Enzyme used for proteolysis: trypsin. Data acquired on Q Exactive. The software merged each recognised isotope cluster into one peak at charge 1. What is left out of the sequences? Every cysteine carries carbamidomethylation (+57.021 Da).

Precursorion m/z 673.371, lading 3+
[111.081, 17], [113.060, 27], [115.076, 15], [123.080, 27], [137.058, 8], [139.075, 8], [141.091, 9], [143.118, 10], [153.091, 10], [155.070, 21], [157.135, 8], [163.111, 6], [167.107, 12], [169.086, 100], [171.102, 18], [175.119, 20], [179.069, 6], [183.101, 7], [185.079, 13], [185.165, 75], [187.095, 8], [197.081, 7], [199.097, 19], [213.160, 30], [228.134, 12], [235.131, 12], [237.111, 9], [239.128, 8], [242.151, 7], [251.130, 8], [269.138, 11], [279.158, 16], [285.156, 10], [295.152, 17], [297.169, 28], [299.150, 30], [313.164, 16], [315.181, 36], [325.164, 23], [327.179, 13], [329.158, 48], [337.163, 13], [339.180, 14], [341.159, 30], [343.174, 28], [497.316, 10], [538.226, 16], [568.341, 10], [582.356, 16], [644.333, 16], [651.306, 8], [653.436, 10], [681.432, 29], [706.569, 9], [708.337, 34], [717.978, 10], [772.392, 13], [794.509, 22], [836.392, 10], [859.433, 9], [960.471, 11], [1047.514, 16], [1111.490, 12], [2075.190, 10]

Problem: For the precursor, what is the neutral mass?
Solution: 2017.091 Da, found by subtracting 1.00728 from the m/z and multiplying the difference by 3.

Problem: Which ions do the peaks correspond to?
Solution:
175.119,y1+
185.165,a2+
187.095,y3-H2O++
213.160,b2+
228.134,internal LGG
242.151,internal GIA
285.156,internal GGIG
497.316,b6+
538.226,y4+
644.333,y6-CH4SO+
651.306,y5+
653.436,a8+
681.432,b8+
708.337,y6+
772.392,y7-CH4SO+
794.509,b9+
836.392,y7+
859.433,y8-CH4SO+
960.471,y9-CH4SO+
1111.490,y10+

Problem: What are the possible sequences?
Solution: {"VLGGIGIAIISTSQGIM(ox)TDR": 0.99}